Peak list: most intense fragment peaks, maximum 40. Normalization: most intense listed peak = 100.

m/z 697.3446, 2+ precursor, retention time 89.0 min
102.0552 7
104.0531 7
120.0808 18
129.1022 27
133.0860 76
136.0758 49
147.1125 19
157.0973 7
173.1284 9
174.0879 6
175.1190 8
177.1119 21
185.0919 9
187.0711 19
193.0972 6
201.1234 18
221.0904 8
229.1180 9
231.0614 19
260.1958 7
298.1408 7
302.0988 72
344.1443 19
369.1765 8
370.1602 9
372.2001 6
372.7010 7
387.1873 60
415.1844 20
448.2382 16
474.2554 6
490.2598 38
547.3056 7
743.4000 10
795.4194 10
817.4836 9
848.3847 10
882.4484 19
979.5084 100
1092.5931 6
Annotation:
ion	m/z
Imm-E	102.0552
Imm-F	120.0808
y1-H2O	129.1022
y1	147.1125
int. PS-CO	157.0973
int. PS	185.0919
b2	187.0711
y2-NH3	201.1234
int. DL	229.1180
int. DD	231.0614
b3	302.0988
int. DDL	344.1443
a4	387.1873
b4	415.1844
y4	448.2382
y9^2+	490.2598
y5	547.3056
y7	795.4194
y8	882.4484
y9	979.5084
y10	1092.5931
Peptide call: ADDLPSFTVETAK [0.99]
Modified residues: none
Chemical formula: C61H96N14O23
Theoretical neutral mass: 1392.6773 Da
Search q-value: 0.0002
Precursor neutral mass: 1392.675 Da
Residues the ladder does not order: A1-D2, F7-T8, E10-A12

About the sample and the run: Enzyme used for proteolysis: trypsin. The instrument was Q Exactive HF, and the fragmentation method was HCD.